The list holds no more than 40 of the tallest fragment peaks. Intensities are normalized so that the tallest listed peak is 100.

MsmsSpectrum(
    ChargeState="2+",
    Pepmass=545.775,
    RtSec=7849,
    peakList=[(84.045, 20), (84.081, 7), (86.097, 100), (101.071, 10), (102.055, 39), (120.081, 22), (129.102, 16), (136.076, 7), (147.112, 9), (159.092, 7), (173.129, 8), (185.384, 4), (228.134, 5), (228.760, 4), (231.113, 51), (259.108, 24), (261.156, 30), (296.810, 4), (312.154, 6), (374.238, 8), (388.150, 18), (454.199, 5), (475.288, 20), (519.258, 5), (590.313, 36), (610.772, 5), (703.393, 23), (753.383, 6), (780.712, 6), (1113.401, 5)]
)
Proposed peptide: [-17.0265]-QFELDTLNK 99%
Modifications: cyclisation to pyroglutamate on the N-terminus
Formula: C49H75N11O17
Calculated mass: 1089.5342 Da
Bond coverage: 7 of 8
Species: Homo sapiens
Measured neutral mass: 1089.535 Da
Stretches of unproven order: Q1-F2
Assignments:
ion	m/z
a1	84.05
immonium K-17	84.08
immonium L/I	86.10
immonium Q	101.07
immonium E	102.06
immonium F	120.08
y1-18	129.10
y1	147.11
internal LN	228.13
a2	231.11
b2	259.11
y2	261.16
y3	374.24
b3	388.15
y4	475.29
y5	590.31
y6	703.39

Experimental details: Sample origin: Homo sapiens. Recorded for this sample: strain: OVCAR3; material: exosomes from cell culture; health: epithelial ovarian cancer; method: Q Exactive LC-MS/MS. The enzyme used for digestion was trypsin. Fragmentation | HCD.